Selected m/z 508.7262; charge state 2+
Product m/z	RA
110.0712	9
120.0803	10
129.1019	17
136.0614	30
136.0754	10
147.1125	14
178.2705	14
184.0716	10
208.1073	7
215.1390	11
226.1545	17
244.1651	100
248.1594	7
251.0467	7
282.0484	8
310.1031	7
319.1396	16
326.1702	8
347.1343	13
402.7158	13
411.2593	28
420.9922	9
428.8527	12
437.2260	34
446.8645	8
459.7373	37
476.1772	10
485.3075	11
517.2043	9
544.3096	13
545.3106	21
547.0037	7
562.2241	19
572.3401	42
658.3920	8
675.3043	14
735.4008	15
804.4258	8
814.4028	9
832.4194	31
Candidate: NS[+79.9663]YSGAIPK [99%]
PTMs: phosphorylation on S2 | Molecular formula: C41H66N11O17P | Monoisotopic mass: 1015.4376 Da | Mass error: +0.3 ppm | Matched intensity: 56% | Neutral mass: 1015.438 Da
Peak identities:
y1-H2O 129.1019
Y immonium 136.0754
y1 147.1125
b2-H3PO4 184.0716
y2-H2O 226.1545
y2 244.1651
b2 282.0484
b3-H3PO4 347.1343
y8-H3PO4^2 402.7158
y4-NH3 411.2593
p-H3PO4^2 459.7373
y5 485.3075
b6-H3PO4 562.2241
y6 572.3401
b7-H3PO4 675.3043
y7 735.4008
y8-H3PO4 804.4258

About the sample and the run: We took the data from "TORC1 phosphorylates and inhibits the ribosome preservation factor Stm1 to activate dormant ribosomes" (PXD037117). Species in the dataset: Saccharomyces cerevisiae and Homo sapiens. Recorded for this sample: extract: phosphopeptides (Fe(III)-IMAC enrichment). Acquisition instrument: Orbitrap Fusion Lumos.